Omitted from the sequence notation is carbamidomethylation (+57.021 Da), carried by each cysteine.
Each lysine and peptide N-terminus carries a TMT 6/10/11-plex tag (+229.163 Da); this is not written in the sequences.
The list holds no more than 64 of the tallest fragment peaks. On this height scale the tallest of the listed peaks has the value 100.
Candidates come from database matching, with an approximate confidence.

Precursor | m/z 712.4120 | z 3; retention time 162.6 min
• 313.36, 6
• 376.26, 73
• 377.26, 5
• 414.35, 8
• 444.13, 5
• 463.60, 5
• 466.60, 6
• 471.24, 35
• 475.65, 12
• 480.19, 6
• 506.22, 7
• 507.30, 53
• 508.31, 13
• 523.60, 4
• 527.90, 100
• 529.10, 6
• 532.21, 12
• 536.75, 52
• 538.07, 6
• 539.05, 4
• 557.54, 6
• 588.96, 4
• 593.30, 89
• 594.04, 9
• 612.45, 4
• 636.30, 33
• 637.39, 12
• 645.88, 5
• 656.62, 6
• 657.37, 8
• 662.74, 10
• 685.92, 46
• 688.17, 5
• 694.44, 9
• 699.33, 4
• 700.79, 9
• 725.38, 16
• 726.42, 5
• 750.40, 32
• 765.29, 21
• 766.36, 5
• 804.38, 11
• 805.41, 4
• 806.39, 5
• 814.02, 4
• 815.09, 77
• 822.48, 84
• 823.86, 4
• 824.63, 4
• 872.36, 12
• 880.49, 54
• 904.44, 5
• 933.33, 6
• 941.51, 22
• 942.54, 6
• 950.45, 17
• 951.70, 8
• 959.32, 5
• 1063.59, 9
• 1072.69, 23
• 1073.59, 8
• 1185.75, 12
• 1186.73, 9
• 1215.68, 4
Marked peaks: 376.26 = y1 +K | 507.30 = y2 +M | 636.30 = y3 +E | 765.29 = y4 +E | 822.48 = y5 +G | 950.45 = y6 +Q | 475.65 = y6++ | 1063.59 = y7 +L | 532.21 = y7++ | 588.96 = y8++ +I | 414.35 = b2 +IA | 612.45 = b4 +PT | 725.38 = b5 +I | 480.19 = b7++ +FS | 1072.69 = b8 +I | 536.75 = b8++ | 1185.75 = b9 +L | 593.30 = b9++ | 657.37 = b10++ +Q | 685.92 = b11++ +G | 750.40 = b12++ +E | 815.09 = b13++ +E | 880.49 = b14++ +M | 933.33 = y6-NH3 | 941.51 = b7-H2O | 471.24 = b7-H2O++ | 527.90 = b8-H2O++ | 377.26 = y1 13C | 508.31 = y2 13C | 637.39 = y3 13C | 726.42 = b5 13C | 766.36 = y4 13C | 942.54 = b7-H2O 13C | 1073.59 = b8 13C | 1186.73 = b9 13C
Call: IAPTIFSILQGEEMK
Certainty: 0.99
Chemical formula: C92[13C]8H165N19[15N]2O27S
Calculated monoisotopic mass: 2134.2114 Da
Cleavages seen: 11 of 14
Taxon: Paratrimastix pyriformis
Precursor neutral mass: 2134.214 Da

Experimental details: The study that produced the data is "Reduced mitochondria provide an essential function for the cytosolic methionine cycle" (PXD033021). Sampled organism(s): Paratrimastix pyriformis. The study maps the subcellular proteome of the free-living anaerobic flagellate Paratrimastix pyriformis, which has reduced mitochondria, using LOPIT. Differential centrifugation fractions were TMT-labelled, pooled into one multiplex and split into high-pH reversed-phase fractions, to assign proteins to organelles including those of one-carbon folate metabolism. Experimental condition: material: cells; tmt channels: differential centrifugation subcellular fractions (LOPIT). Proteins were digested with trypsin. MS instrument: Orbitrap Fusion | fragmentation: CID. MS2 resolution: low (0.5 m/z tolerance).